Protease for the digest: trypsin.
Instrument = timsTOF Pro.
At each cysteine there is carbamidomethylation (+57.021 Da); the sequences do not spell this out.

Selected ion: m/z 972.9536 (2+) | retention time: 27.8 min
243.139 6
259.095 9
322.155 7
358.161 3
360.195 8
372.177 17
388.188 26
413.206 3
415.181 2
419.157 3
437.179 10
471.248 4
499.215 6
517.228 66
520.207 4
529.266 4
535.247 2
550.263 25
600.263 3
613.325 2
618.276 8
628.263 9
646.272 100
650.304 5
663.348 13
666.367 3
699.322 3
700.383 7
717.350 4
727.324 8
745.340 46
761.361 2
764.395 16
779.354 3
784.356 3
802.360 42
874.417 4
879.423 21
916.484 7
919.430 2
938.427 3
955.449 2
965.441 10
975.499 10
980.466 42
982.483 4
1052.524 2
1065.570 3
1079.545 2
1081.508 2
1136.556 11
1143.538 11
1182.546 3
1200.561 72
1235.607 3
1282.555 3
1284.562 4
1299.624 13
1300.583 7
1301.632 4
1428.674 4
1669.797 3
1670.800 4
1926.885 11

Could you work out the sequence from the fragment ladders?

The 2+ precursor ion, m/z 972.9536, has neutral mass 1943.893 Da.

The y-ion series, read from the C-terminus, with a start of 19.018 (water plus a proton):
y2 322.155: +303.137 = maybe M(+15.99) + R; order not shown
y3 437.179: +115.024 = D
y4 550.263: +113.084 = L/I
y5 663.348: +113.085 = L/I
y6 764.395: +101.047 = T
y7 879.423: +115.028 = D
y8 980.466: +101.043 = T
y9 1143.538: +163.072 = Y
y10 1200.561: +57.023 = G
y11 1299.624: +99.063 = V
y12 1428.674: +129.050 = E
y14 1670.800: +242.126 = maybe E + L/I, or K + N; order not shown
MH+ minus the last y ion: 274.10 = maybe H + H

b ladder, read from the N-terminal end, beginning with a proton (1.007):
b? 388.188: +387.181 = a gap, not read here
b? 517.228: +129.040 = E
b? 646.272: +129.044 = E
b? 745.340: +99.068 = V
b? 802.360: +57.020 = G
b? 965.441: +163.081 = Y
b? 1282.555: +317.114 = maybe M + W; order not shown

The complement of y 1670.800 lies 113.08 from b 388.188: L/I

The steps fix {274.10}LEEVGYTDTLLD{303.137}, where a mass stands for residues that they leave open. L stands for leucine or isoleucine, which have the same mass.

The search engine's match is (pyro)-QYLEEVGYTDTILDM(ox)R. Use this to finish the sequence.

274.10: (pyro)-QY, 274.095 by calculation
303.137: M(ox)R, 303.137 by calculation
The peptide's calculated mass is 1943.882 Da.

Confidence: almost certain
Interpreted peaks: 322.155 [y2], 358.161 [int EEV], 360.195 [a3], 372.177 [int LEE], 388.188 [b3], 415.181 [int EEVG], 437.179 [y3], 471.248 [int LEEV], 499.215 [b4-18], 517.228 [b4], 550.263 [y4], 618.276 [a5], 628.263 [b5-18], 646.272 [b5], 650.304 [y11^2+], 663.348 [y5], 717.350 [a6], 727.324 [b6-18], 745.340 [b6], 764.395 [y6], 779.354 [y13^2+], 784.356 [b7-18], 802.360 [b7], 879.423 [y7], 965.441 [b8], 980.466 [y8], 1136.556 [y10-64], 1143.538 [y9], 1182.546 [y10-18], 1200.561 [y10], 1282.555 [b11], 1299.624 [y11], 1428.674 [y12], 1670.800 [y14]